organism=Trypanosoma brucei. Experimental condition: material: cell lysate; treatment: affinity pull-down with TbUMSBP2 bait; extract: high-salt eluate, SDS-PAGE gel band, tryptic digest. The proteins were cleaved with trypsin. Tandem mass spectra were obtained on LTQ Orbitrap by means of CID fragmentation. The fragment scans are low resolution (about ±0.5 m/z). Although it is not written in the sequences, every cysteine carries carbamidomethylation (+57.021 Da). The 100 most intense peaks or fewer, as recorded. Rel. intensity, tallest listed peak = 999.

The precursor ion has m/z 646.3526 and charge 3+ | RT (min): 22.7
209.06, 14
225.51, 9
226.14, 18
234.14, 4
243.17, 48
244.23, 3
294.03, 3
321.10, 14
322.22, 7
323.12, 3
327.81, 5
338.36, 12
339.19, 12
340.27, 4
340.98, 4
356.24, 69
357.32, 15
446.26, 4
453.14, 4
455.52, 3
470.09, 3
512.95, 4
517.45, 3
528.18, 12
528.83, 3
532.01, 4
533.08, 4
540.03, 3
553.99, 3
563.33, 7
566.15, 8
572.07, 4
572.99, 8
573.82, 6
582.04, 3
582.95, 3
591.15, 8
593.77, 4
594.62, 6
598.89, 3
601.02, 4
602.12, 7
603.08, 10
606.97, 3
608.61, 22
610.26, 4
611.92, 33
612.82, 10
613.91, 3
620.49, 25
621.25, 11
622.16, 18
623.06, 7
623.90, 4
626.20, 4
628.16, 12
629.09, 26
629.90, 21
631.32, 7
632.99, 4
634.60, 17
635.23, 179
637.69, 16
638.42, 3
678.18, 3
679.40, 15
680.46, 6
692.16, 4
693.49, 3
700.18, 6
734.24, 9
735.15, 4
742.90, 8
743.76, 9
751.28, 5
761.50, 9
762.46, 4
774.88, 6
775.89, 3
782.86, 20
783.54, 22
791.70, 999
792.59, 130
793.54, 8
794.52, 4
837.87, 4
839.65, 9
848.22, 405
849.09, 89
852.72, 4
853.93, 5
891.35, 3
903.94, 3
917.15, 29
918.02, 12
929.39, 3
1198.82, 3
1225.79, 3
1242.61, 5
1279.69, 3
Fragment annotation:
| m/z | ion |
|---|---|
| 791.70 | y13^2+ |
| 848.22 | y14^2+ |
| 608.61 | y15^3+ |
| 243.17 | b2 |
| 356.24 | b3 |
| 620.49 | b11-H2O^2+ |
| 357.32 | b3 13C |
Candidates, best first:
* NQLPQNPHNTIYTIKR	0.90
PTMs: none; Monoisotopic mass: 1936.0279 Da; Explained intensity: 60%; Cleavages seen: 3 of 15; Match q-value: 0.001; From protein: Glucose-regulated protein 78, putative (Tb11.02.5450, Q384Q5); Position in protein: 85-100; Protein's organism: Trypanosoma brucei; Observed mass: 1936.036 Da